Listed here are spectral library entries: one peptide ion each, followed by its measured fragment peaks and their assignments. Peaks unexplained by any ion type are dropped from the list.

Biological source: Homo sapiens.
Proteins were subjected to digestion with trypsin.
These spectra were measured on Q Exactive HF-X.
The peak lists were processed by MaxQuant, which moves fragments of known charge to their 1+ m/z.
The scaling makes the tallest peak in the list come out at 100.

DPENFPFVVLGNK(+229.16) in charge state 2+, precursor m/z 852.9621
[102.055, 9] "imm(E)"
[120.081, 23] "imm(F)"
[185.093, 9] "a2"
[213.088, 11] "b2"
[230.171, 100] "whole tag"
[324.120, 5] "b3-H2O"
[341.146, 8] "int(PEN)"
[342.131, 9] "b3"
[344.198, 13] "int(PFV)"
[376.277, 31] "y1"
[456.174, 10] "b4"
[490.321, 6] "y2"
[547.342, 23] "y3"
[660.426, 17] "y4"
[759.495, 11] "y5"
[1102.686, 11] "y8"
Posterior probability: 0.99

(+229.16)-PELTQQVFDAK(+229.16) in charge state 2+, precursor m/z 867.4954
[120.081, 4] "imm(F)"
[228.135, 4] "int(QV)"
[230.171, 100] "whole tag"
[376.277, 23] "y1"
[428.272, 12] "a2"
[447.314, 65] "y2"
[456.267, 41] "b2"
[541.356, 8] "a3"
[562.341, 9] "y3"
[569.351, 18] "b3"
[670.399, 12] "b4"
[709.410, 15] "y4"
[770.463, 4] "a5"
[798.458, 11] "b5"
[808.479, 9] "y5"
[898.522, 5] "a6"
[926.517, 20] "b6"
[936.538, 5] "y6"
[1025.586, 10] "b7"
[1165.644, 6] "y8"
[1172.656, 4] "b8"
[1287.681, 16] "b9"
[1733.985, 58] "prec"
Posterior probability: 0.99

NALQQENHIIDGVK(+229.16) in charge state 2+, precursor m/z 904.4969
[101.071, 6] "imm(Q)"
[110.072, 16] "imm(H)"
[158.093, 21] "a2"
[186.088, 38] "b2"
[223.156, 4] "int(HI-CO)"
[230.171, 36] "whole tag"
[240.099, 7] "int(QE-H2O)"
[242.151, 9] "int(LQ)"
[251.151, 6] "int(HI)"
[252.110, 11] "int(NH)"
[257.125, 8] "int(QQ)"
[258.109, 4] "int(QE)"
[271.177, 6] "a3"
[282.146, 6] "b3-NH3"
[299.172, 34] "b3"
[365.195, 5] "int(NHI)"
[376.277, 51] "y1"
[381.153, 6] "int(ENH)"
[427.231, 7] "b4"
[475.346, 6] "y2"
[532.367, 100] "y3"
[647.395, 40] "y4"
[760.479, 61] "y5"
[873.564, 13] "y6"
[935.435, 5] "b8"
[1010.624, 18] "y7"
[1048.520, 4] "b9"
[1124.667, 9] "y8"
[1253.708, 6] "y9"
Posterior probability: 0.99